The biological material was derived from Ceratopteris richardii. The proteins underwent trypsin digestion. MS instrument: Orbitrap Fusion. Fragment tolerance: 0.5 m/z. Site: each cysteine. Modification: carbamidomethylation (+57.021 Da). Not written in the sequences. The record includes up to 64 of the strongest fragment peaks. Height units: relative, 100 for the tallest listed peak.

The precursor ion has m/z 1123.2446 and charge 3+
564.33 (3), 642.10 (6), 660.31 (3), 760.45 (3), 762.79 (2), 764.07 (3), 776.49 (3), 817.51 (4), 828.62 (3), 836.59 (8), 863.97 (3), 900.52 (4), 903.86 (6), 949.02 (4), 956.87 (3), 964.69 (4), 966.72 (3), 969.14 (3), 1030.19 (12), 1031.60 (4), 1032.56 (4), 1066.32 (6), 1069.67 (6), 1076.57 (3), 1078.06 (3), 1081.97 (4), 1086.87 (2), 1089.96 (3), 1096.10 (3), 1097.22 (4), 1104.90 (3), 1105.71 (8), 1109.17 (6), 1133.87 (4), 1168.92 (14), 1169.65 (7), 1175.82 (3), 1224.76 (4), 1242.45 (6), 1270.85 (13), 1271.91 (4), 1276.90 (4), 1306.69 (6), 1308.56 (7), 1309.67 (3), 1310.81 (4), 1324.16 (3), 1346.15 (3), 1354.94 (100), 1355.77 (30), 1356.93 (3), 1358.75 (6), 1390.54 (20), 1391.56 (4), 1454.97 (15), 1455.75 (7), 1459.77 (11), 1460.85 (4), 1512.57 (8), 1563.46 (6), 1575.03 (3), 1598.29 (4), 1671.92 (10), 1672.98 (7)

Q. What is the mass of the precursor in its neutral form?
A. 3366.712 Da, i.e. (m/z − 1.00728) × 3.

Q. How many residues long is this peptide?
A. 34 residues in total.

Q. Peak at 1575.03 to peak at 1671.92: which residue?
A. gap=96.89; residue=proline (P); residue mass=97.05

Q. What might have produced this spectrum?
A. TAATDEAPAGFTPPQLKPDTPSPIFGGSTGGLLR, 99%

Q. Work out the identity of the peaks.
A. {"760.45": "y8", "817.51": "y9", "964.69": "y10", "1358.75": "y14", "1459.77": "y15", "1575.03": "y16", "1671.92": "y17", "836.59": "y17++", "900.52": "y18++", "1069.67": "y21++", "1168.92": "y23++", "1242.45": "y24++", "1270.85": "y25++", "1354.94": "y27++", "1390.54": "y28++", "1454.97": "y29++", "1512.57": "y30++", "660.31": "b7", "1032.56": "b11", "1105.71": "a12", "1460.85": "y15 iso1", "1672.98": "y17 iso1"}